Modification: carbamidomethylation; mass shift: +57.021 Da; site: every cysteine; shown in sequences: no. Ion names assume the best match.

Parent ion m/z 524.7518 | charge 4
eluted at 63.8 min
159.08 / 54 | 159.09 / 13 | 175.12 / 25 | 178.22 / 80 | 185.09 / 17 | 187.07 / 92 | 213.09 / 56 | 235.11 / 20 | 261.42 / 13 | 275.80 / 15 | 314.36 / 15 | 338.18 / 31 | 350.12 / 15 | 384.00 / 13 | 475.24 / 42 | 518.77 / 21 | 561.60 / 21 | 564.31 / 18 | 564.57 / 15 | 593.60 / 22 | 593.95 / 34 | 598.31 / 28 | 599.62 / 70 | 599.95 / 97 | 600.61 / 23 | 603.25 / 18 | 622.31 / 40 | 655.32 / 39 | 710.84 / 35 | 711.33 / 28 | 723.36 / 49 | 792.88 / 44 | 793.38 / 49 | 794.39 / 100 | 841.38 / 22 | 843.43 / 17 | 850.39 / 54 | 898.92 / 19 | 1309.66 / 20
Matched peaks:
175.12: y1 +R
338.18: y2 +Y
475.24: y3 +H
622.31: y4 +F
723.36: y5 +T
794.39: y6 +A
518.77: y7 2+ +K[GG]
655.32: y10 2+ +DGT
792.88: y12 2+ +FQ
850.39: y13 2+ +D
898.92: y14 2+ +P
599.62: y14 3+
187.07: b2 +GE
710.84: y11-NH3 2+
841.38: y13-H2O 2+
159.08: a2
185.09: int(PD-CO)
213.09: int(PD)
599.95: y14 3+ iso1
793.38: y12 2+ iso1
Best candidate: GELPDFQDGTK[GG]ATFHYR, probability 99%
PTMs: a diglycine remnant of ubiquitin on K11; Molecular formula: C93H134N26O30; Monoisotopic mass: 2094.9759 Da; Matched intensity: 69%; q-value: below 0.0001; Protein match: AH receptor-interacting protein (AIP, O00170); Organism: Homo sapiens; Precursor neutral mass: 2094.978 Da

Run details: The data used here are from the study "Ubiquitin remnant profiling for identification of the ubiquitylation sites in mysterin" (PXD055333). The sample is from Homo sapiens. Sample conditions: strain: HEK293T; material: cells; genotype: mysterin RZ finger mutant (H4509A) overexpression; extract: K-ε-GG ubiquitin remnant peptide enrichment. Proteolysis was carried out with trypsin. Note that the data were acquired on Orbitrap Fusion Lumos with HCD fragmentation.